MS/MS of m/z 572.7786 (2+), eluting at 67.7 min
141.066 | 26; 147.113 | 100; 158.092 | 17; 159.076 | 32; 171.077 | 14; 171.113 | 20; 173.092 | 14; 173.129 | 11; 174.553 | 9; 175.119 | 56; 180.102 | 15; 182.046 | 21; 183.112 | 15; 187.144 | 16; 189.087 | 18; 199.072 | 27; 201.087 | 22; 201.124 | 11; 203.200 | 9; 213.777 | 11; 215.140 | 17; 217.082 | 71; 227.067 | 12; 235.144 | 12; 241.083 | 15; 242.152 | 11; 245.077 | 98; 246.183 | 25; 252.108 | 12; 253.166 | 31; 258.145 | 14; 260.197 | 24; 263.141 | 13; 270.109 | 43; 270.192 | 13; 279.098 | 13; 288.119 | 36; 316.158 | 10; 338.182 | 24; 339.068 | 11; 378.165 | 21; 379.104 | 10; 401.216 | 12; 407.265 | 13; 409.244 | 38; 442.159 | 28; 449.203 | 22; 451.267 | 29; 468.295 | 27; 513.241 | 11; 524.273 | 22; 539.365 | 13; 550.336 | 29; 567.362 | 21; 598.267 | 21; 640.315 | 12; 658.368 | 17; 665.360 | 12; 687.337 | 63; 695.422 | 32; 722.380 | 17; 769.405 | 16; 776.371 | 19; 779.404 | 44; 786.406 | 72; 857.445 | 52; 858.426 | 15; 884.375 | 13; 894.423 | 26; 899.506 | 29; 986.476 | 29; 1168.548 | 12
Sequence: ASEAVYDYVK, 99%
Elemental formula: C52H77N11O18; Calculated monoisotopic mass: 1143.5448 Da; Intensity explained: 34%; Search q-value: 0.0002; Order taken from the database: A1-S2
Peak identities: [(147.113, "y1"), (246.183, "y2"), (409.244, "y3"), (524.273, "y4"), (687.337, "y5"), (786.406, "y6"), (857.445, "y7"), (986.476, "y8"), (159.076, "b2"), (288.119, "b3"), (141.066, "b2-H2O"), (270.109, "b3-H2O"), (378.165, "VYD internal"), (442.159, "YDY internal"), (449.203, "AVYD internal")]
Apparently also in the isolation window: IRPTVQEDGGDVIYR (3+), giving y1 175.119, b2 270.192, y2 338.182, y3 451.267, b4 468.295, y4 550.336, b5 567.362, y5 665.360, b6 695.422, y6 722.380, y7 779.404

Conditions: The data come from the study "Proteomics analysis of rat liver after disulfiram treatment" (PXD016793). The material is from Rattus norvegicus. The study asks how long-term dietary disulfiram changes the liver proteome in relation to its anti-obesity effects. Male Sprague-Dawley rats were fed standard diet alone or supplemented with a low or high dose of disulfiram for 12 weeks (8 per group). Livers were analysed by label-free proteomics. Conditions of this sample: strain: Sprague-Dawley; material: liver; treatment: none (standard diet alone); dose: 0 mg/kg body weight; medium: standard diet; time: 12 weeks. Protein cleavage by trypsin. Instrument: Q Exactive; fragmentation: HCD.